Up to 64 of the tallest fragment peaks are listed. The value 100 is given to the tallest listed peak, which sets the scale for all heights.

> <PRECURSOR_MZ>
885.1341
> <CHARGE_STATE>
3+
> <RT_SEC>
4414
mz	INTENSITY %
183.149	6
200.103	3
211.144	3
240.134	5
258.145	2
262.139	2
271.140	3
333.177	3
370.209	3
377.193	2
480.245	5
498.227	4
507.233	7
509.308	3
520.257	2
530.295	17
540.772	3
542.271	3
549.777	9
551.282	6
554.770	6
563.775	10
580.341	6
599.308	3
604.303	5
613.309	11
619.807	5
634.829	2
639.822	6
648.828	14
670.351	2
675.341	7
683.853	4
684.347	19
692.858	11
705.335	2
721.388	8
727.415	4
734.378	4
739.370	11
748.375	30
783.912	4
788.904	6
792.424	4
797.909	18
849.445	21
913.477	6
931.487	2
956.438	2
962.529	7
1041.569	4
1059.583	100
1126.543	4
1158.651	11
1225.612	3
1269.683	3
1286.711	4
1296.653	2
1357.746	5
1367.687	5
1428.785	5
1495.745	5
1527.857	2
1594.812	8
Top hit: EKHFYGGHGIVAAQVPLGAGLAFADK (confidence 0.99)
Mods: none; Formula: C123H185N33O33; Monoisotopic mass: 2652.3813 Da; Bond coverage: 19 of 25; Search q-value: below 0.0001; Source protein: Pyruvate dehydrogenase E1 component subunit alpha (pdhA, A1B8W4); Neutral mass: 2652.380 Da; Order not shown by the fragments: E1-K2, H3-F4, G6-H8, G20-L21, D25-K26
Explained peaks: 1059.583 y11, 748.375 b14++, 849.445 y9, 684.347 b13++, 797.909 b15++, 530.295 y11++, 648.828 b12++, 1158.651 y12, 613.309 b11++, 739.370 b14-H2O++, 563.775 b10++, 1594.812 b15, 721.388 y7, 675.341 b13-H2O++, 962.529 y10, 507.233 b9++, 788.904 b15-H2O++, 183.149 internal-PL-CO, 551.282 y5, 554.770 b10-H2O++, 639.822 b12-H2O++, 604.303 b11-H2O++, 1367.687 b13, 480.245 y4, 240.134 b2-H2O, 1428.785 y15, 1357.746 y14, 1495.745 b14, 498.227 b9-H2O++, 1126.543 b10, 792.424 y8, 1286.711 y13, 1041.569 y11-H2O, 1225.612 b11, 370.209 internal-VAAQ, 211.144 internal-PL, 1269.683 y13-NH3, 509.308 internal-PLGAGL, 200.103 internal-AQ, 271.140 internal-AAQ, 333.177 y3, 542.271 b4, 1296.653 b12, 377.193 b3-H2O, 262.139 y2, 956.438 b8, 258.145 b2, 705.335 b5, 1527.857 y16, 931.487 b18++

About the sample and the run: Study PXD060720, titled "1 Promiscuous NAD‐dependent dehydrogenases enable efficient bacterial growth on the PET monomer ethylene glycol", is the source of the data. Organism: Paracoccus denitrificans SD1. Sample details: material: cells. The enzyme used for digestion was trypsin. Acquired on Orbitrap Exploris 480 with HCD.